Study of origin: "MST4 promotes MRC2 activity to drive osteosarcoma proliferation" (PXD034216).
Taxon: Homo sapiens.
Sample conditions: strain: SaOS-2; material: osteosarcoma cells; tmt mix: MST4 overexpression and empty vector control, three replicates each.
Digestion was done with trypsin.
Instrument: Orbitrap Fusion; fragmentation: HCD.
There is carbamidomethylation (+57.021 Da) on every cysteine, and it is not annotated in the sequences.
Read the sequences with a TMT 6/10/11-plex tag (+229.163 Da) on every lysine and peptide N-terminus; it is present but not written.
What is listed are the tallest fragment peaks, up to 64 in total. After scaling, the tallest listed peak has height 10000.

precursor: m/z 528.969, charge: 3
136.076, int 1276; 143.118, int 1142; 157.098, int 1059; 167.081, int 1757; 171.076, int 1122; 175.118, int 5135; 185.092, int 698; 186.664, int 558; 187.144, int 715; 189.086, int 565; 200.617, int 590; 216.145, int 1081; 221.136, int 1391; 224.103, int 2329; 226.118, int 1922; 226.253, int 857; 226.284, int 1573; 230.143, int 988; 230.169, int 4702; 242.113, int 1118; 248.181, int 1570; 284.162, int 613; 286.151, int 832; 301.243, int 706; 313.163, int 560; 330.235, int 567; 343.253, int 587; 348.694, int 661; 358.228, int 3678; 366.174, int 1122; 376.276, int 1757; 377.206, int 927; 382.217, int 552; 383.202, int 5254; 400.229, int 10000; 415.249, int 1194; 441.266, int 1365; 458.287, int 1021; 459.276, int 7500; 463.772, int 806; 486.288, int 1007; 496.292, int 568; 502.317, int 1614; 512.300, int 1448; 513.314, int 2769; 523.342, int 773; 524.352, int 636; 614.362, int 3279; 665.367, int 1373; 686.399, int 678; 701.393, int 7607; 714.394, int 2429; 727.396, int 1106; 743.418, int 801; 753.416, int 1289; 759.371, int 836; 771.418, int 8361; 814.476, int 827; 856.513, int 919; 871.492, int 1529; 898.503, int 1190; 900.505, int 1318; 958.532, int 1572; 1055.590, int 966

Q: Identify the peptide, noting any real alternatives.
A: QTAPSGLSTLPQR
Assignment confidence: secure
Other contenders: none close

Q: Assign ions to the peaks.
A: 157.098 int. PS-CO | 167.081 int. PS-H2O | 171.076 int. ST-H2O | 175.118 y1 | 185.092 int. PS | 189.086 int. ST | 200.617 y3++ | 224.103 int. PSG-H2O | 226.118 int. PQ | 230.169 intact tag | 242.113 int. PSG | 286.151 y2-NH3 | 330.235 a1 | 358.228 b1 | 382.217 y3-H2O | 383.202 y3-NH3 | 400.229 y3 | 441.266 b2-H2O | 459.276 b2 | 496.292 y4-NH3 | 502.317 a3 | 512.300 b3-H2O | 513.314 y4 | 614.362 y5 | 686.399 a5 | 701.393 y6 | 714.394 b5 | 743.418 a6 | 753.416 b6-H2O | 771.418 b6 | 814.476 y7 | 871.492 y8 | 958.532 y9 | 1055.590 y10

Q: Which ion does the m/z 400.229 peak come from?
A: Identity of m/z 400.229: y3 - the last 3 residues (PQR), charge 1+.

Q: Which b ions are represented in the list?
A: b1, b2, b5 and b6.

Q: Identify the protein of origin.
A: Aurora kinase B (AURKB, Q96GD4), residues 15 to 27.